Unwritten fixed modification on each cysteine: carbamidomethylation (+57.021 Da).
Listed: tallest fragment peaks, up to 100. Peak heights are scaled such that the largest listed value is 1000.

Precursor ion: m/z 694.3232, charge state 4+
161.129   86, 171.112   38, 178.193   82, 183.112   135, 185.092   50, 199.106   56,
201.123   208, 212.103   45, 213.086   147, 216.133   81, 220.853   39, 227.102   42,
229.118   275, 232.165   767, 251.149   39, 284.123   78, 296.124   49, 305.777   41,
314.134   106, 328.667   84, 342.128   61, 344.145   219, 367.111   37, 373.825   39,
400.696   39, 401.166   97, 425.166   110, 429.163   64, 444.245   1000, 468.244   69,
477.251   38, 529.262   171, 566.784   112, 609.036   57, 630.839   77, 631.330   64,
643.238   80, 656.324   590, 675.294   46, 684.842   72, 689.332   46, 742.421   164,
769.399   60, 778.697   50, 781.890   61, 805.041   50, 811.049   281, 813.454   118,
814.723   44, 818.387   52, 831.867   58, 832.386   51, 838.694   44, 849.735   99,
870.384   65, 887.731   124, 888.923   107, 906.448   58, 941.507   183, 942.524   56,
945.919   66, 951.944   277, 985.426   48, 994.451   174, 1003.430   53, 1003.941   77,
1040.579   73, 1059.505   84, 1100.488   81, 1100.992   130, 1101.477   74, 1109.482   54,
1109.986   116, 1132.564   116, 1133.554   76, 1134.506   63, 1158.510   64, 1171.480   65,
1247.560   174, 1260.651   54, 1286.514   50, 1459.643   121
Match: unidentified
Measured neutral mass: 2773.264 Da

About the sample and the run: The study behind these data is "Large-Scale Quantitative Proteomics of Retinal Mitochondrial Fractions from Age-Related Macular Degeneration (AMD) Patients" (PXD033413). The sample under study is from Homo sapiens. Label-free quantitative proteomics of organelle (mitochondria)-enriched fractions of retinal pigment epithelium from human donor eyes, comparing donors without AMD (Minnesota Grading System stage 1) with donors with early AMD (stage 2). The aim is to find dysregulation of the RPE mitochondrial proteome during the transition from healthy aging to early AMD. Sample conditions: material: retinal pigment epithelium, organelle-enriched fraction; clinical group: early AMD (Minnesota Grading System stage 2). Cleaved with trypsin. MS instrument: Orbitrap Fusion Lumos.